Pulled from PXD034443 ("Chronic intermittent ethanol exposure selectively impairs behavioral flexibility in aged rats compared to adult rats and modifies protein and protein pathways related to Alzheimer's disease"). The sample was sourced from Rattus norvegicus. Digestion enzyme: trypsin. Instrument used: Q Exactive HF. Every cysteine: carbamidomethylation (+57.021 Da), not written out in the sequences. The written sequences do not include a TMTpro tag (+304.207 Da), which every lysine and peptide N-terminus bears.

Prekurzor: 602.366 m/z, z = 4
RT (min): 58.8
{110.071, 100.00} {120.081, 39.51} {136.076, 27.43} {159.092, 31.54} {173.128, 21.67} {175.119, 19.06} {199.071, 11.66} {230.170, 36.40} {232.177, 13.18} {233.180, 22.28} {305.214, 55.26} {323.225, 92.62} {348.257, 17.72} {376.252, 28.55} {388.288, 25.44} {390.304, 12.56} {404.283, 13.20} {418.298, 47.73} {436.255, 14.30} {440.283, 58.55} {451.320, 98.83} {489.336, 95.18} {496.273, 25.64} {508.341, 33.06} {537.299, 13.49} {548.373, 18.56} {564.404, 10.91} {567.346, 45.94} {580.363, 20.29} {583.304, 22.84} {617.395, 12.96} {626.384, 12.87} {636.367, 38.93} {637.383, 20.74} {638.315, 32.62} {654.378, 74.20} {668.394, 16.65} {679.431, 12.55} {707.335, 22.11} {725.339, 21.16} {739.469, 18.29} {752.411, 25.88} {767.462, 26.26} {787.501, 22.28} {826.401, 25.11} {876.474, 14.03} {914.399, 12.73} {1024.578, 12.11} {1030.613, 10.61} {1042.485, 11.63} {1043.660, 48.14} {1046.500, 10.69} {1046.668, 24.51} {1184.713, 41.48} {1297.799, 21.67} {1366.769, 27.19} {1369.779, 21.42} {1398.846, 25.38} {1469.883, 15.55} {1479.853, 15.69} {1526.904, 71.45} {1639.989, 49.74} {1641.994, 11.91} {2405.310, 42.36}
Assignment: VYSILGATLKDEGK
Probability: 99%
Runners-up: nothing close
Modifications: only the fixed ones; Cleavages seen: 13 of 13; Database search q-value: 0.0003; Protein match: WD repeat-containing protein 1 (Wdr1, Q5RKI0); Position in protein: 471-484; Organism: Rattus norvegicus; Residues the ladder does not order: none
Ions assigned: y1 at 451.320 | y2 at 508.341 | y3 at 637.383 | y4 at 752.411 | y5 at 1184.713 | y6 at 1297.799 | y7 at 1398.846 | y8 at 1469.883 | y9 at 1526.904 | y10 at 1639.989 | y13³⁺ at 668.394 | b1 at 404.283 | b2 at 567.346 | b3 at 654.378 | b4 at 767.462 | b3-H2O at 636.367 | a3 at 626.384 | a4 at 739.469 | Imm-Y at 136.076 | whole tag at 305.214